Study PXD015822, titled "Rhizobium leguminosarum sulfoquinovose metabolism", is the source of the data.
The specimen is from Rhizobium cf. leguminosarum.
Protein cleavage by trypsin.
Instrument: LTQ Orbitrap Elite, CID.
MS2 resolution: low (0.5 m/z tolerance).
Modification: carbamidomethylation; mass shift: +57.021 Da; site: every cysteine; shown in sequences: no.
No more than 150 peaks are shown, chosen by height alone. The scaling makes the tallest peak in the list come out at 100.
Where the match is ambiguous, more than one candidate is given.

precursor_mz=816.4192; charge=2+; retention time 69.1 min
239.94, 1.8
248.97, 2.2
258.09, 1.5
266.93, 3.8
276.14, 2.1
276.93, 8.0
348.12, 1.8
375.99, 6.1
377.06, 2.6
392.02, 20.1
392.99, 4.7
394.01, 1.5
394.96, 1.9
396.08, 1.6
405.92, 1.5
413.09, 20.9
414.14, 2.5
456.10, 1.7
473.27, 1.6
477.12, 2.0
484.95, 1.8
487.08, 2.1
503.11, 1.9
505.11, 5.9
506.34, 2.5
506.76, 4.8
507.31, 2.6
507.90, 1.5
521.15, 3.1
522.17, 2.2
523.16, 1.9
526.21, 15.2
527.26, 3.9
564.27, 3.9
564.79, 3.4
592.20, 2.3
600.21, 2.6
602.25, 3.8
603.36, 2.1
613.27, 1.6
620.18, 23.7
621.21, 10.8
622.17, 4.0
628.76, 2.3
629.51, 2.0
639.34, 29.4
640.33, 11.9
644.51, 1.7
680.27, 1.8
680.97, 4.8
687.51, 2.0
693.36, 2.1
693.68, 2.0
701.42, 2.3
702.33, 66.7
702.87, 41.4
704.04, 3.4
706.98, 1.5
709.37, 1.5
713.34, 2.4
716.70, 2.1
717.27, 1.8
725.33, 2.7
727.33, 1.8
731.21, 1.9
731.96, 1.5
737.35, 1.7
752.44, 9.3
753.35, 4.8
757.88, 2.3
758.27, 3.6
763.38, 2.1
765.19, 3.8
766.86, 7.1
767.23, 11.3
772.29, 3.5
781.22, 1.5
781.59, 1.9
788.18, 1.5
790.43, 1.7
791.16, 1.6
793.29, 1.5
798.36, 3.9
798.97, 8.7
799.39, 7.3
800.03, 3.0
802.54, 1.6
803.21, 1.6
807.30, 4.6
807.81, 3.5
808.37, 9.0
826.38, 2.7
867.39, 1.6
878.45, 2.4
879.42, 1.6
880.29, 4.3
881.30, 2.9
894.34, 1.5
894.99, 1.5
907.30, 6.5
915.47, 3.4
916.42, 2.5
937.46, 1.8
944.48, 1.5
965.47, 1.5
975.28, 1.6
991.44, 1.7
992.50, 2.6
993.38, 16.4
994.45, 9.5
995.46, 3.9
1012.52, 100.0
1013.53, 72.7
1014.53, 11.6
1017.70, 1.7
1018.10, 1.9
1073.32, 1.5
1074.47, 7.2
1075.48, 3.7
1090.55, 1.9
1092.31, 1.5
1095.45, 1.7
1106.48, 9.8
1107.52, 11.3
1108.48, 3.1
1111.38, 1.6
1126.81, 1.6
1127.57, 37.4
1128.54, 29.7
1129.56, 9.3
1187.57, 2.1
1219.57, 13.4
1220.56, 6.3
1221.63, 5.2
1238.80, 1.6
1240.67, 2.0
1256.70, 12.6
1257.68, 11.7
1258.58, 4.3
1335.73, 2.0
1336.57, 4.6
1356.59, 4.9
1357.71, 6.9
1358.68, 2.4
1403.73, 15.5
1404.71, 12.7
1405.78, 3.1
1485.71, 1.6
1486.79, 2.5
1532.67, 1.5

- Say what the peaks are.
  y2 +EK = 276.14, y3 +H = 413.09, y4 +I = 526.21, y5 +L = 639.34, y6 +I = 752.44, y7 +Y = 915.47, y8 +P = 1012.52, y8++ = 506.76, y9 +D = 1127.57, y9++ = 564.27, y10 +E = 1256.70, y10++ = 628.76, y11 +F = 1403.73, y11++ = 702.33, y12++ +E = 767.23, b4 = 505.11, b5 +D = 620.18, b7 +PY = 880.29, b8 +I = 993.38, b9 +L = 1106.48, b10 +I = 1219.57, b11 +H = 1356.59, b4-H2O = 487.08, b5-H2O = 602.25, a4 = 477.12, a5 = 592.20, prec-NH3++ = 808.37, y3 M+1 = 414.14, y4 M+1 = 527.26, b5 M+1 = 621.21, y5 M+1 = 640.33, y6 M+1 = 753.35, b7 M+1 = 881.30, y7 M+1 = 916.42, b8 M+1 = 994.45, y8 M+1 = 1013.53, y9 M+1 = 1128.54, b10 M+1 = 1220.56, y10 M+1 = 1257.68, y11 M+1 = 1404.71

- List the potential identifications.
  VEFEDPYILIHEK
Chance of being right: 0.99

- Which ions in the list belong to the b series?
  b4, b5, b7, b8, b9, b10 and b11.

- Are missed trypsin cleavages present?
  None present.

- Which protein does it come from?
  Chaperonin GroEL 2 (groEL2, Q9L691, Rhizobium leguminosarum), residues 213 to 225; it is shared, with other genes numbering 3.